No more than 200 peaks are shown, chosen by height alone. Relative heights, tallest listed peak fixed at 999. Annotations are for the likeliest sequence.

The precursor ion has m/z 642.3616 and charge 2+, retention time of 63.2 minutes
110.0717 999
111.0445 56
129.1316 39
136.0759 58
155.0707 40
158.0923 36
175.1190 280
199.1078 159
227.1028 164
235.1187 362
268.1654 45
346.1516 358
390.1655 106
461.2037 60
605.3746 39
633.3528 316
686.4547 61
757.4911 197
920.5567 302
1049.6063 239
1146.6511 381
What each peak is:
110.0717  Imm-H
1146.6511  y10
235.1187  b2
346.1516  b3-H2O
633.3528  p-H2O²⁺
920.5567  y8
175.1190  y1
1049.6063  y9
757.4911  y7
227.1028  internal-PE
199.1078  internal-PE-CO
390.1655  internal-PEY
686.4547  y6
461.2037  internal-PEYA
136.0759  Imm-Y
158.0923  y1-NH3
Possible sequences: {"HPEYAVSVLLR": 0.95}
Bond coverage: 6 of 10
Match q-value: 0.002
Order not fixed by the main ion series: V6-L10

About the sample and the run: The sample was obtained from Mus musculus. Experimental condition: method: TMT labelled, phosphopeptide enrichment, LC-MS/MS. Cleaved with trypsin. Ions fragmented via HCD.